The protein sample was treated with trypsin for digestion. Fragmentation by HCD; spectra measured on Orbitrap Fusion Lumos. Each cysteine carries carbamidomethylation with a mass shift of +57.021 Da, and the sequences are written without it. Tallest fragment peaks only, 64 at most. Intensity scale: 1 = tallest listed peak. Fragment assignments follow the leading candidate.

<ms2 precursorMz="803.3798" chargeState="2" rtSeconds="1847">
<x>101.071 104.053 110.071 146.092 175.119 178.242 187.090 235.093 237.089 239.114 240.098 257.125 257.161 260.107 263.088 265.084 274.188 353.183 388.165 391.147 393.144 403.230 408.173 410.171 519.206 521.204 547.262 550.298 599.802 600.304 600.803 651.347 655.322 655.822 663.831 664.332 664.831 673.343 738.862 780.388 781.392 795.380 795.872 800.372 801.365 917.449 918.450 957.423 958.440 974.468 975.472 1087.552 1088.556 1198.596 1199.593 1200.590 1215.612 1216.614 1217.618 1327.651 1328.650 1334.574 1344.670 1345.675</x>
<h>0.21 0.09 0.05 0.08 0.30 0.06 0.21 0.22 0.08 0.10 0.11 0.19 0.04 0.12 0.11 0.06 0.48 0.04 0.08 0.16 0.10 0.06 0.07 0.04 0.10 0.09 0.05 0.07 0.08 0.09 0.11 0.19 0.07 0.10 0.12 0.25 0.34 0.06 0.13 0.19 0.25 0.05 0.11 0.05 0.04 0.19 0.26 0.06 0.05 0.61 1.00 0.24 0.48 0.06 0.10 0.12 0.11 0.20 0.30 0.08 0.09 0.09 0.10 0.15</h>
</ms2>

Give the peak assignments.
175.119 y1+ | 274.188 y2+ | 403.230 y3+ | 550.298 y4+ | 651.347 y5+ | 780.388 y6+ | 917.449 y7+ | 974.468 y8+ | 1087.552 y9+ | 1215.612 y10+ | 263.088 b2+ | 391.147 b3+ | 519.206 b4+ | 257.161 y2-NH3+ | 1198.596 y10-NH3+ | 599.802 y10-NH3++ | 663.831 y11-NH3++ | 235.093 a2+ | 388.165 int MQQ | 101.071 immonium Q | 104.053 immonium M | 110.071 immonium H | 600.304 y10-NH3++ M+1 | 600.803 y10-NH3++ M+2

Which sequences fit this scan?
MMQQLGHETFEVR (99%)

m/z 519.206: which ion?
m/z 519.206 corresponds to b4+, i.e. the first 4 residues (MMQQ), charge 1+.